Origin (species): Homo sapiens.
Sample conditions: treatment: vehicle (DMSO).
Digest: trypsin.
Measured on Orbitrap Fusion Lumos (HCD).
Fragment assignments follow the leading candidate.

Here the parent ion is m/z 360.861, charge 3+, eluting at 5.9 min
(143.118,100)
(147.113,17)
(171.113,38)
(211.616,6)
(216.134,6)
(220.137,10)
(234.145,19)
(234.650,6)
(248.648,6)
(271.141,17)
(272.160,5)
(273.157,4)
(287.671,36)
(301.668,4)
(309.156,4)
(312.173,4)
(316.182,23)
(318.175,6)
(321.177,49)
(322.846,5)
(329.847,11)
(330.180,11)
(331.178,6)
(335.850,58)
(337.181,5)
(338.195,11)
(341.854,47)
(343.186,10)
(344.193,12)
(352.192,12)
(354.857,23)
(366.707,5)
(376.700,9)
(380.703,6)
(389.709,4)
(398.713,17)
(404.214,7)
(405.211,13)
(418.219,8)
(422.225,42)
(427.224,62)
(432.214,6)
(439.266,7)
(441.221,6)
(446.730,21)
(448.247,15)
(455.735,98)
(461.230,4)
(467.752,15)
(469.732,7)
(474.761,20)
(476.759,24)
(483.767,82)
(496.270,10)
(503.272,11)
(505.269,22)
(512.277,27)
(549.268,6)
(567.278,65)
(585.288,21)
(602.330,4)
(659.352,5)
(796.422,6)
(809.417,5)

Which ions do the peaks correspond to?
y_1 147.113, y_2 234.145, y_3 321.177, y_5 549.268, y_8 2+ 455.735, b_2 171.113, y_2-H2O 216.134, y_8-H2O 2+ 446.730, a_2 143.118, parent-H2O 3+ 354.857

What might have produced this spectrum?
LGFITNNSSK [0.98]